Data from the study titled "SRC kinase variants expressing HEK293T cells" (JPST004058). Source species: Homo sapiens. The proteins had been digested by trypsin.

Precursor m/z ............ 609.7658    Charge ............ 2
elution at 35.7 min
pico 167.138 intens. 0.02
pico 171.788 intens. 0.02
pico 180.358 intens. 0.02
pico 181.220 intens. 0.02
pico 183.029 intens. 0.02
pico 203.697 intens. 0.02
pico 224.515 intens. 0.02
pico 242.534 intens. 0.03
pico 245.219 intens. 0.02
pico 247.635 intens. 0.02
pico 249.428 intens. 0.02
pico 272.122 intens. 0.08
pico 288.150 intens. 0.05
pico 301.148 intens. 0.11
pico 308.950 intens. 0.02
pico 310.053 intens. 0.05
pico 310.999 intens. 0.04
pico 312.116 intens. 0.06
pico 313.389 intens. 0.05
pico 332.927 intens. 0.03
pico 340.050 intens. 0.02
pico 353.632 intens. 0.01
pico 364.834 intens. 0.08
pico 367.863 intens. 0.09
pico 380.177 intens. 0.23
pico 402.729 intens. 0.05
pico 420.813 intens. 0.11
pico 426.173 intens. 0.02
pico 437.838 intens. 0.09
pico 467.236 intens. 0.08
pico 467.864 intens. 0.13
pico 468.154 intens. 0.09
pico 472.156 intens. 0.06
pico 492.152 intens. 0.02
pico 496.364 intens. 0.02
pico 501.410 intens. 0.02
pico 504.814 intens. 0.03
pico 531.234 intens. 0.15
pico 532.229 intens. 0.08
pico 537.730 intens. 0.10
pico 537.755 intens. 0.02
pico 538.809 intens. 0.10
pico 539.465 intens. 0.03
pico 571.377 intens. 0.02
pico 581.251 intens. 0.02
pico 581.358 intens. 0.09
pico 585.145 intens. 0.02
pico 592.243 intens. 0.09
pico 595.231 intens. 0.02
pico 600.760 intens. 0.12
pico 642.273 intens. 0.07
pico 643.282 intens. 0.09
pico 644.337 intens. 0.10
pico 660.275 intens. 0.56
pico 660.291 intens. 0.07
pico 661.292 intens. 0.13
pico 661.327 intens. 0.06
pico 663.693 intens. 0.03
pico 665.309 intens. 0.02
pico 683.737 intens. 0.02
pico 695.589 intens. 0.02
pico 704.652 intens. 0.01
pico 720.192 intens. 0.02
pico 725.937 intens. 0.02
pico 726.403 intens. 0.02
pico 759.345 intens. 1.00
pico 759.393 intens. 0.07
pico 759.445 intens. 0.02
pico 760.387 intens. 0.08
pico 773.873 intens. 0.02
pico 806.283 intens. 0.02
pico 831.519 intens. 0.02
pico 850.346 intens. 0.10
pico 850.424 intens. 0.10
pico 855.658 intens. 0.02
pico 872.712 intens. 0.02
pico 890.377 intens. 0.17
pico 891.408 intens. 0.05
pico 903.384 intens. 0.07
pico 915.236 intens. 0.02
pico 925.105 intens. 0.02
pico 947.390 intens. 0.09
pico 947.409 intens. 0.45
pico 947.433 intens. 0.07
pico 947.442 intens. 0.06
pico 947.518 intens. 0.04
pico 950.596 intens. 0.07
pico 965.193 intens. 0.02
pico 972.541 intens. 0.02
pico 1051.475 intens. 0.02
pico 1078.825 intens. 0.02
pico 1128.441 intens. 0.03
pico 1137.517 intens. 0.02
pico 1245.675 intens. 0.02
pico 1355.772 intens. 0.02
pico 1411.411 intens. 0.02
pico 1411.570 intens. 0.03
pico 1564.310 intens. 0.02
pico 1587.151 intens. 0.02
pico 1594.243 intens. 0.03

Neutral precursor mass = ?
1217.517 Da = 2 × (m/z − 1.00728).

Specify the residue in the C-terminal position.
The residue is arginine (R).

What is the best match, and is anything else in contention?
1. DGVGMVEY[+79.9663]LR: secure

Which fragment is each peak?
531.234 → y3
660.275 → y4
759.345 → y5
380.177 → y5++
890.377 → y6
947.409 → y7
272.122 → b3
600.760 → p-H2O++

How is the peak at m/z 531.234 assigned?
The peak at m/z 531.234 comes from y3, that is, the last 3 residues (YLR), charge 1+.

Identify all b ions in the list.
b3.

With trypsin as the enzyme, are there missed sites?
No missed cleavages.